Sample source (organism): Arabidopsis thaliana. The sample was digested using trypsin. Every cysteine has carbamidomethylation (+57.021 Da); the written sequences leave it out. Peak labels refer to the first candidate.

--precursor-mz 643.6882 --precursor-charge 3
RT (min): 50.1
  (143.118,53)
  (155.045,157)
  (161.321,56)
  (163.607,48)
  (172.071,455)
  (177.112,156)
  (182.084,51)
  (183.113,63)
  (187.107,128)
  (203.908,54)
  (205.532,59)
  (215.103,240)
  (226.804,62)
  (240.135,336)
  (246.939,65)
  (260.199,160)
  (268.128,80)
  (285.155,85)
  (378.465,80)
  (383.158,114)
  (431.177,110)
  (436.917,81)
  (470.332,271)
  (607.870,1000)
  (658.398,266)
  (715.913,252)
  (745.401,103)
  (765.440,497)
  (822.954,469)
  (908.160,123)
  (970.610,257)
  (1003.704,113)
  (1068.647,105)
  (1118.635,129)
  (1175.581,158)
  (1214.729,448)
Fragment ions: 260.20: y2, 470.33: y4, 970.61: y9, 1214.73: y11, 607.87: y11++, 658.40: y12++, 715.91: y13++, 765.44: y14++, 822.95: y15++, 172.07: b2, 285.16: b3, 155.05: b2-NH3, 268.13: b3-NH3, 383.16: b4-NH3, 187.11: DV-CO internal, 215.10: DV internal, 431.18: DVDT internal
ID: GNIDVDTPFGAMKLPIIK (almost certain)
Molecular formula: C88H145N21O25S | Theoretical neutral mass: 1928.0441 Da | Mass error: -0.7 ppm | Intensity explained: 72% | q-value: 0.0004